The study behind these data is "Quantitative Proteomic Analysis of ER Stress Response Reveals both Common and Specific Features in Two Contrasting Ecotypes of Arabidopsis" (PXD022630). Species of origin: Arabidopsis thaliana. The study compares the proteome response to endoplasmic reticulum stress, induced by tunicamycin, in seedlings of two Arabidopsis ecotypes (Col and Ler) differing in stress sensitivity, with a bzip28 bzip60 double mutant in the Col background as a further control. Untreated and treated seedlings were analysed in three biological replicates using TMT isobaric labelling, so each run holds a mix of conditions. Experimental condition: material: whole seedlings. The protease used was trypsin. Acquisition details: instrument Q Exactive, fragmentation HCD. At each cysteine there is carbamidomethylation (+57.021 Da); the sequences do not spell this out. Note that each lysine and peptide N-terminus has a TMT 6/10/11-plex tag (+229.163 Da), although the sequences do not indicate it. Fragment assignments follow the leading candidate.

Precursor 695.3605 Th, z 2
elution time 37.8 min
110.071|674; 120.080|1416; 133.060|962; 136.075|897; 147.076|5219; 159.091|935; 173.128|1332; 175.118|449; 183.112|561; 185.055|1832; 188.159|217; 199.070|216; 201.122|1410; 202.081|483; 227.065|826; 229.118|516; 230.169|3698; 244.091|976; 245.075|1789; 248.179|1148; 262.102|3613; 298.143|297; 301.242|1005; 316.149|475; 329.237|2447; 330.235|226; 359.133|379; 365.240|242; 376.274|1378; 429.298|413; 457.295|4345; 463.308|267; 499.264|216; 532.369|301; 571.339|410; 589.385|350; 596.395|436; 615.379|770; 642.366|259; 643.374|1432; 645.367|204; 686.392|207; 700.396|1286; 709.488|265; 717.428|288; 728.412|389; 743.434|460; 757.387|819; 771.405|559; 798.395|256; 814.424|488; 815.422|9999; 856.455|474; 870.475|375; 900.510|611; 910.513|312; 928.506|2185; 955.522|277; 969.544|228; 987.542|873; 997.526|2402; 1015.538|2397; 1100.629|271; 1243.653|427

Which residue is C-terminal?
Q = glutamine.

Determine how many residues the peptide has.
The peptide has 10 residues.

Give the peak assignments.
147.08: y1, 159.09: imm. W, 173.13: int LS-CO, 183.11: int LS-H2O, 201.12: int LS, 229.12: int DL, 230.17: whole tag, 244.09: y2-H2O, 245.08: y2-NH3, 262.10: y2, 298.14: int DLS-H2O, 301.24: a1, 316.15: int DLS, 329.24: b1, 330.24: b1 isotope, 359.13: int WGD, 429.30: a2, 457.30: b2, 615.38: a3, 643.37: b3, 700.40: b4, 798.40: b5-NH3, 815.42: b5, 900.51: a6, 928.51: b6, 987.54: a7, 997.53: b7-H2O, 1015.54: b7, 1243.65: b9

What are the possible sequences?
VQWGDLSLDQ, 0.99
Another precursor seems to contribute: DSPLDVVVINDTGGVK (3+), giving 376.27: y1, 532.37: y3, 589.39: y4, 642.37: b4, 757.39: b5, 856.46: b6, 955.52: b7